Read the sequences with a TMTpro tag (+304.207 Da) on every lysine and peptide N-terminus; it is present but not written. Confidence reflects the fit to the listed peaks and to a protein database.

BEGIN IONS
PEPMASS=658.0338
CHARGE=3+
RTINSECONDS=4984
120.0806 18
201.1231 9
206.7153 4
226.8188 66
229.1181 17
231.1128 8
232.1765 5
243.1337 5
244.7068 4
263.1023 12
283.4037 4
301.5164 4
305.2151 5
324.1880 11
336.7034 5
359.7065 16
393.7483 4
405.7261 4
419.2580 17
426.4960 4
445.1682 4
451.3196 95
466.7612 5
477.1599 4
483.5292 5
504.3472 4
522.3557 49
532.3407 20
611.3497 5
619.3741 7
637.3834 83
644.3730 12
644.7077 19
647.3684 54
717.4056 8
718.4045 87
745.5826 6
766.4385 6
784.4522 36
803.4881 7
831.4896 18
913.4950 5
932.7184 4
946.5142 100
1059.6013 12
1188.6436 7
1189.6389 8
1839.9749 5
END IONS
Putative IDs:
1. NLDALDLEFN(+0.98)AK - 99%
Mods: deamidation on N10 | Molecular formula: C76[13C]14H144N16[15N]4O28 | Theoretical neutral mass: 1971.0810 Da | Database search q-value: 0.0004 | Protein: ABC transporter, substrate binding protein (appA, Q6ML31) | Protein's organism: Bdellovibrio bacteriovorus | Stretches of unproven order: none
Interpreted peaks: Imm-F 120.0806, int LD-CO 201.1231, int LD 229.1181, int LE 243.1337, int FN(+0.98) 263.1023, tag ion 305.2151, b1 419.2580, y1 451.3196, a2 504.3472, y2 522.3557, b2 532.3407, a3 619.3741, y3 637.3834, b3 647.3684, b4 718.4045, y4-H2O 766.4385, y4 784.4522, b5 831.4896, y5 913.4950, b6 946.5142, b7 1059.6013, b8 1188.6436, b8 13C 1189.6389

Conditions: The proteins had been digested by trypsin. Mass spectrometer: Orbitrap Fusion Lumos.